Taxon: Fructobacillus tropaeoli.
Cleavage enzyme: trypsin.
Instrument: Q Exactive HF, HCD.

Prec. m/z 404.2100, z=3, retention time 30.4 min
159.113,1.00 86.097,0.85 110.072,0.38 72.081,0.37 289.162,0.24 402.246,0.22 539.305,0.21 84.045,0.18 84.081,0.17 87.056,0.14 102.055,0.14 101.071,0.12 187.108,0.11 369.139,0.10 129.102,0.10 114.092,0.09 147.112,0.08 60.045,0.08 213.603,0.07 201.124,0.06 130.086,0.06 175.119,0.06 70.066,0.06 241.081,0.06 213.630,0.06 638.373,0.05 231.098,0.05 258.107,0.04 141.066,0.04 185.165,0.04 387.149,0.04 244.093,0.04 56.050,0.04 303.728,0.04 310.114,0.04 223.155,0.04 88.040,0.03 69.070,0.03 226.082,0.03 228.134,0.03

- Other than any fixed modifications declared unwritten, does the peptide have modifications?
  No.

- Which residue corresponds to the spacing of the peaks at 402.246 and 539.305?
  The match is histidine (H): gap 137.059, residue mass 137.059.

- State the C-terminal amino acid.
  R, that is, arginine.

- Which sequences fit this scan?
  SVEEQVHIGGR
P(correct): 99%

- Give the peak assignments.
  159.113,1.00 [a2] 86.097,0.85 [L/I immonium] 110.072,0.38 [H immonium] 72.081,0.37 [V immonium] 289.162,0.24 [y3] 402.246,0.22 [y4] 539.305,0.21 [y5] 84.045,0.18 [E-H2O immonium] 84.081,0.17 [none] 87.056,0.14 [none] 102.055,0.14 [E immonium] 101.071,0.12 [Q immonium] 187.108,0.11 [b2] 369.139,0.10 [internal EEQ-H2O] 129.102,0.10 [none] 114.092,0.09 [none] 147.112,0.08 [none] 60.045,0.08 [a1] 213.603,0.07 [none] 201.124,0.06 [none] 130.086,0.06 [none] 175.119,0.06 [y1] 70.066,0.06 [none] 241.081,0.06 [none] 213.630,0.06 [none] 638.373,0.05 [y6] 231.098,0.05 [none] 258.107,0.04 [internal EQ] 141.066,0.04 [none] 185.165,0.04 [none] 387.149,0.04 [internal EEQ] 244.093,0.04 [none] 56.050,0.04 [none] 303.728,0.04 [none] 310.114,0.04 [none] 223.155,0.04 [none] 88.040,0.03 [none] 69.070,0.03 [none] 226.082,0.03 [none] 228.134,0.03 [internal QV]

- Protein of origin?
  Heat-inducible transcription repressor HrcA (hrcA, A0A3F3HBF9), residues 228 to 238.